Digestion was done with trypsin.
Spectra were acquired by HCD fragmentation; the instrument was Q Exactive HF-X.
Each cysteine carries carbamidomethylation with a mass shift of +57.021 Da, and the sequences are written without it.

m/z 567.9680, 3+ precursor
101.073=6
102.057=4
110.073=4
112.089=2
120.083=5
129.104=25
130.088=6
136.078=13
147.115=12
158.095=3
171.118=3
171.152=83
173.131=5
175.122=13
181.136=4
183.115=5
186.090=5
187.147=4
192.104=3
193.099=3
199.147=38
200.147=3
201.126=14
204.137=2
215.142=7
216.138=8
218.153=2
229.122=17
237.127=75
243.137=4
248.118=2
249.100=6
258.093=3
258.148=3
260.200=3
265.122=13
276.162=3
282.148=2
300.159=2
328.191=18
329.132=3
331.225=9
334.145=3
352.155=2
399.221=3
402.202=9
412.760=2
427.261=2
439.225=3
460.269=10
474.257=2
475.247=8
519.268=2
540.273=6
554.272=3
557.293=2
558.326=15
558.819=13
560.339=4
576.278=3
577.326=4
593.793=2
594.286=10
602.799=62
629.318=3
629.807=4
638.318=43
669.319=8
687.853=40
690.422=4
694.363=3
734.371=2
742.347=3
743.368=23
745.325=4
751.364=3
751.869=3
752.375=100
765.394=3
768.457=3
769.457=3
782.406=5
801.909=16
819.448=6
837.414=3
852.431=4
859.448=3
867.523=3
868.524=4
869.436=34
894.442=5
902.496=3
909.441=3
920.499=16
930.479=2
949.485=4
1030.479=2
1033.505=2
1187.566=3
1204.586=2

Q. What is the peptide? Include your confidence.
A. VVEVAPCATLSDERR
Certainty: 99%
Competing matches: n/a

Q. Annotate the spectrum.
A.
- immonium E, 102.057
- immonium R-NH3, 112.089
- y1-NH3, 158.095
- a2, 171.152
- int LS-CO, 173.131
- y1, 175.122
- b2-H2O, 181.136
- int LS-H2O, 183.115
- int TL-CO, 187.147
- b2, 199.147
- int LS, 201.126
- int TL, 215.142
- int VE, 229.122
- int PC, 258.093
- int EVA-H2O, 282.148
- int EVA, 300.159
- b3, 328.191
- int APC, 329.132
- y2, 331.225
- b4, 427.261
- y3, 460.269
- y8^2, 474.257
- y9^2, 554.272
- y10-H2O^2, 593.793
- y10-NH3^2, 594.286
- y10^2, 602.799
- y11-H2O^2, 629.318
- y11-NH3^2, 629.807
- y11^2, 638.318
- y12^2, 687.853
- y13-H2O^2, 743.368
- y13^2, 752.375
- y14^2, 801.909
- y8-NH3, 930.479
- y10-NH3, 1187.566
- y10, 1204.586
Probable second peptide in the scan: TYSIETYEK/2 at m/z 567.28, with y1 147.115, b2 265.122, b3 352.155, y3 439.225, y4 540.273, y5 669.319, y6 782.406, y7 869.436